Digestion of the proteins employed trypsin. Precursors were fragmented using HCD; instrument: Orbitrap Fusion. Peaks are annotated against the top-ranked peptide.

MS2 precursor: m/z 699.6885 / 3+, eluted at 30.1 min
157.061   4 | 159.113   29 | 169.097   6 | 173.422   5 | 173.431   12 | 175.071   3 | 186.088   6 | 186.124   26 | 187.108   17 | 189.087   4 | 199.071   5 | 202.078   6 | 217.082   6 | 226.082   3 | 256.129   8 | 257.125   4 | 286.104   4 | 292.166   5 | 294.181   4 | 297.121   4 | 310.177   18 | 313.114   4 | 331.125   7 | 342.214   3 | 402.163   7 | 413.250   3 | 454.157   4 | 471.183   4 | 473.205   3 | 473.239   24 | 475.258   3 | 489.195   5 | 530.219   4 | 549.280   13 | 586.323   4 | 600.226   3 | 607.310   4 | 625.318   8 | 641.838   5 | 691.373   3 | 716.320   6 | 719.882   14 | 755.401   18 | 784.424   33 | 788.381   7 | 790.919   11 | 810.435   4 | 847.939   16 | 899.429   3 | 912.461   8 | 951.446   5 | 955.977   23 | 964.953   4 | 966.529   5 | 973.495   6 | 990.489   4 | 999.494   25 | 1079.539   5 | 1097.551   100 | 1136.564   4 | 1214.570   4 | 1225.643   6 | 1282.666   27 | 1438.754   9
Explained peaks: 310.177 is y2, 473.239 is y3, 586.323 is y4, 784.424 is y6, 1225.643 is y10, 1282.666 is y11, 641.838 is y11++, 691.373 is y12++, 1438.754 is y13, 719.882 is y13++, 755.401 is y14++, 790.919 is y15++, 847.939 is y16++, 912.461 is y17++, 955.977 is y18++, 999.494 is y19++, 187.108 is b2, 716.320 is b8, 1097.551 is b12, 549.280 is b12++, 292.166 is y2-H2O, 990.489 is y19-H2O++, 169.097 is b2-H2O, 256.129 is b3-H2O, 1079.539 is b12-H2O, 159.113 is a2, 157.061 is int(SS-H2O), 175.071 is int(SS), 186.088 is int(NA), 186.124 is int(GK), 189.087 is int(SE-CO), 199.071 is int(SE-H2O), 217.082 is int(SE), 257.125 is int(NAA), 313.114 is int(SEN-H2O), 331.125 is int(SEN), 342.214 is int(GVGK), 402.163 is int(SENA), 475.258 is int(PTIY), 625.318 is int(PSEPTI)
Putative peptide: VSSENAAGVGKPSEPTIYYK (99%)
Chemical formula: C93H145N23O32
Bond coverage: 15 of 19
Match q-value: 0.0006